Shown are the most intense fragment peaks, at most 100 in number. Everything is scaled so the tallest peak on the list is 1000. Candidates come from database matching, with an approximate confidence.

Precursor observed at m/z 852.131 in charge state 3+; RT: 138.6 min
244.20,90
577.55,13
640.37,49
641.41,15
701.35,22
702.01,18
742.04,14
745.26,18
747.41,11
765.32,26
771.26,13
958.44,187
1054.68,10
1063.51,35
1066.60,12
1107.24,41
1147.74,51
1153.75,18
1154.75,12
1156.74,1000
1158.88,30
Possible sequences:
1. [+229.1629]-IAMTWAYSPSYGK[+229.1629]PLSVPQ, 0.90
Modified residues: a TMT 6/10/11-plex tag on the N-terminus and a TMT 6/10/11-plex tag on K13
Formula: C114[13C]8H186N24[15N]2O31S
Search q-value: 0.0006
Specificity: one end was not made by the enzyme
Annotation: y2 at 244.20; y6 at 640.37; y8 at 1054.68; y11²⁺ at 701.35; b7 at 1066.60; b13²⁺ at 958.44; b15²⁺ at 1063.51; y6 13C at 641.41

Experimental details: In terms of species, the sample is from Paratrimastix pyriformis. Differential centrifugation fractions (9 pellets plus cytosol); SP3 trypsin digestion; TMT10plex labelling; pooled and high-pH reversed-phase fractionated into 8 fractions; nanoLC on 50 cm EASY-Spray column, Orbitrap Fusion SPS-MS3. Recorded for this sample: material: cells; tmt channels: differential centrifugation subcellular fractions (LOPIT). Peptides were produced with trypsin as the protease. For these measurements the instrument was Orbitrap Fusion and fragmentation was done by CID. MS2 resolution: low (0.5 m/z tolerance).